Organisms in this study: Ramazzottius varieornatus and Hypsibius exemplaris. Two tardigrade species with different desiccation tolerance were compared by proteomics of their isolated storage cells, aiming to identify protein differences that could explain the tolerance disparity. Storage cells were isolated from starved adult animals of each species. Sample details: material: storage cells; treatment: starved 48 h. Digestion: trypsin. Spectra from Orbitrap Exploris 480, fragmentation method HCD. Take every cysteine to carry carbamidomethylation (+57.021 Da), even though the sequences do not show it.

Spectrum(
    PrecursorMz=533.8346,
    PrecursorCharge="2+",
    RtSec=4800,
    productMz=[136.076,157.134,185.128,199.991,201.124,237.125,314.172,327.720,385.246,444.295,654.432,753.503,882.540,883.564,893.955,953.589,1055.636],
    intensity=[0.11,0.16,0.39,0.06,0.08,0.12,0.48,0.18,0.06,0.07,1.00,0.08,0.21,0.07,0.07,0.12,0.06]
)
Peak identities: 157.134 = a2, 185.128 = b2, 314.172 = b3, 327.720 = y6^2, 444.295 = y4, 654.432 = y6, 753.503 = y7, 882.540 = y8, 953.589 = y9
Call: IAEVPIVLGR
P(correct): 99%
Modifications: none
Formula: C49H87N13O13
Calculated monoisotopic mass: 1065.6546 Da
Error: +0.0 ppm
Intensity explained: 81%
Protein's organism: Hypsibius exemplaris